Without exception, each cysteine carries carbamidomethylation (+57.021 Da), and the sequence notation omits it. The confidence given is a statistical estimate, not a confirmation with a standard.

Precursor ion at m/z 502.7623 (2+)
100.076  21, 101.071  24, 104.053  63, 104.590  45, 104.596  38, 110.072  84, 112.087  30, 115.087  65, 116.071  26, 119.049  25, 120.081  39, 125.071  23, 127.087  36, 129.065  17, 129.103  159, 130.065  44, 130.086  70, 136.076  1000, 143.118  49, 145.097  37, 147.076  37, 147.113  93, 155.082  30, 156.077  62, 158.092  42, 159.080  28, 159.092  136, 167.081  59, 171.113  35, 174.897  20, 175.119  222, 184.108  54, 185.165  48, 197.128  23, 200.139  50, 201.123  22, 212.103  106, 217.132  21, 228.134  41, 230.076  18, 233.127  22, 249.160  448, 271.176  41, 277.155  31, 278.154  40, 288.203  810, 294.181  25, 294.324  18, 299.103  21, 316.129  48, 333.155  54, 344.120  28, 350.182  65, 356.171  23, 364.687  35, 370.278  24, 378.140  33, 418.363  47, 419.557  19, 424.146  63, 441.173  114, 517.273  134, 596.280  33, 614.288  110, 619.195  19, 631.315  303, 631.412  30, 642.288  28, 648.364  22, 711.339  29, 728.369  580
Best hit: IYPNGGDIR
Certainty: confident
Alternative assignments: none close
PTMs: none
Chemical formula: C44H69N13O14
Precursor mass error: +1.3 ppm
Explained intensity: 66%
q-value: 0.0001
Protein match: 3-beta hydroxysteroid dehydrogenase/isomerase family protein (L490_4978, A0ABR4RIZ2)
Position in protein: 58-66
What each peak is:
| m/z | ion |
|---|---|
| 112.087 | imm. R-NH3 |
| 136.076 | imm. Y |
| 158.092 | y1-NH3 |
| 175.119 | y1 |
| 184.108 | PN-CO internal |
| 212.103 | PN internal |
| 230.076 | GGD internal |
| 249.160 | a2 |
| 271.176 | y2-NH3 |
| 277.155 | b2 |
| 288.203 | y2 |
| 344.120 | NGGD internal |
| 356.171 | y7-NH3 2+ |
| 364.687 | y7 2+ |
| 441.173 | PNGGD internal |
| 517.273 | y5 |
| 614.288 | y6-NH3 |
| 631.315 | y6 |
| 711.339 | y7-NH3 |
| 728.369 | y7 |

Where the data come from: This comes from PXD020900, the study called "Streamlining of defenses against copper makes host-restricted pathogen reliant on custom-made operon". The sample derives from Bordetella bronchiseptica. The sample: material: cells; medium: Stainer-Scholte medium. The protease used was trypsin. Data acquired on Q Exactive.